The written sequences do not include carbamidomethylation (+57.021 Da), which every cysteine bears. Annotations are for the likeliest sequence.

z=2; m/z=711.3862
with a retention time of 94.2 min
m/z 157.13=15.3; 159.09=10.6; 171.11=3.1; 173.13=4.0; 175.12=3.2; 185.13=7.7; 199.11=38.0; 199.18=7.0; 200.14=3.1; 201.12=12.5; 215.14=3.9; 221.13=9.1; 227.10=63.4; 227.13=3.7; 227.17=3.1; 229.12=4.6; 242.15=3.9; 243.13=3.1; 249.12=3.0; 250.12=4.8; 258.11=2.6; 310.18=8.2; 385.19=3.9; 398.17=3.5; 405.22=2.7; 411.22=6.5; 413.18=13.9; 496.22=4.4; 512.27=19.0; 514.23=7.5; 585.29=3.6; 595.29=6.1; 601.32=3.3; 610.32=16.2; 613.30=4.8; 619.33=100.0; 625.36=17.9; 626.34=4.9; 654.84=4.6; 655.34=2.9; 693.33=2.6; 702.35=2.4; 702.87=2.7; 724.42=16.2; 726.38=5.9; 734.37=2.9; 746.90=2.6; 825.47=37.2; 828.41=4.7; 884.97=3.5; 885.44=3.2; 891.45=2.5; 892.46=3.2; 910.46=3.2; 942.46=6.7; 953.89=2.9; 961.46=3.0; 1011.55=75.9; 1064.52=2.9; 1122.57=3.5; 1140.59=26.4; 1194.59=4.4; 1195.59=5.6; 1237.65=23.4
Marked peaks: 157.13 a2; 159.09 Imm-W; 173.13 int TV-CO; 185.13 b2; 199.11 int PE-CO; 201.12 int TV; 215.14 int IT; 227.10 int PE; 310.18 y2; 411.22 b4; 413.18 int PEW; 512.27 y4; 514.23 int PEWT; 610.32 y10-H2O++; 613.30 int PEWTV; 619.33 y10++; 625.36 y5; 654.84 y11++; 702.87 p-NH3++; 724.42 y6; 726.38 int PEWTVI; 825.47 y7; 1011.55 b9; 1122.57 y9-H2O; 1140.59 y9; 1237.65 y10
Top candidate: LAPEWTVITTYK
How sure: very strong, 99%
PTMs: none; Cleavages seen: 10 of 11; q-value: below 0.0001; Observed mass: 1420.758 Da; Stretches of unproven order: Y11-K12

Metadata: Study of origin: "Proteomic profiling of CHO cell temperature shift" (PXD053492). The sample under study is from Cricetulus griseus. Experimental condition: strain: CHO-K1 (monoclonal antibody producing); material: cells; medium: SFM-II; treatment: temperature shift to 31 °C. Digestion enzyme: trypsin. Recorded with HCD fragmentation (instrument: Orbitrap Eclipse).